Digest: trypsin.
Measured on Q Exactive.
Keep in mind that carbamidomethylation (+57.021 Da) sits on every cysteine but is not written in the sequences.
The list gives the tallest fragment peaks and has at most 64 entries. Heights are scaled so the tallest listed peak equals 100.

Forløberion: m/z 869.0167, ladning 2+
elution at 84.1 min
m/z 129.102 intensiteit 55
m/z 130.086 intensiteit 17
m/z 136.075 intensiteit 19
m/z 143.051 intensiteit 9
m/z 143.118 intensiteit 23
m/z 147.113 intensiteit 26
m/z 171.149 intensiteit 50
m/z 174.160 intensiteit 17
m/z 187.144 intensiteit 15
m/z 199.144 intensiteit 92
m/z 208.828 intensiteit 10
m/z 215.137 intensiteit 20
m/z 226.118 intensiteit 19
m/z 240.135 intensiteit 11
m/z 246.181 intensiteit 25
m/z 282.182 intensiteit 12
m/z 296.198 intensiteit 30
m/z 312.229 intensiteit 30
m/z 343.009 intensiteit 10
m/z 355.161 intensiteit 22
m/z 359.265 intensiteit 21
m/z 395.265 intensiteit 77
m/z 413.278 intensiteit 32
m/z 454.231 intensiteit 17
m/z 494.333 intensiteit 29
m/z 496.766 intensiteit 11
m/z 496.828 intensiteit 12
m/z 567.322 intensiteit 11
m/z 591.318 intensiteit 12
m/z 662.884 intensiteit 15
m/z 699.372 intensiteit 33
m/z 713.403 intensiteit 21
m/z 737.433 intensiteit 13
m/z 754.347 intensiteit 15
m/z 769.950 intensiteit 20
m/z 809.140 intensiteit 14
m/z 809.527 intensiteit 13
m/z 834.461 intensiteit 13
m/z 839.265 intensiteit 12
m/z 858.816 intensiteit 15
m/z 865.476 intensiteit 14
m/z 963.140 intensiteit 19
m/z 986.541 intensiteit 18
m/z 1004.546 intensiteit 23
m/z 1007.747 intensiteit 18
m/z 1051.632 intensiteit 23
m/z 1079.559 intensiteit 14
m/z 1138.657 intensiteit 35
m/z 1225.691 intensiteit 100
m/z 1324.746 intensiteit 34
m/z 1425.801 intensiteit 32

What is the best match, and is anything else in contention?
VVLTVSSGGQHTVLLVK
Confidence: high

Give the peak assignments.
y1-H2O (129.102) | y1-NH3 (130.086) | y1 (147.113) | a2 (171.149) | int LT-CO (187.144) | b2 (199.144) | int LT (215.137) | y2 (246.181) | b3 (312.229) | y3 (359.265) | b4-H2O (395.265) | b4 (413.278) | b5-H2O (494.333) | y13^2 (662.884) | y14^2 (713.403) | b15-H2O^2 (737.433) | y15^2 (769.950) | y7 (809.527) | y10 (1051.632) | y11 (1138.657) | y12 (1225.691) | y13 (1324.746) | y14 (1425.801)

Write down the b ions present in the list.
b2, b3 and b4.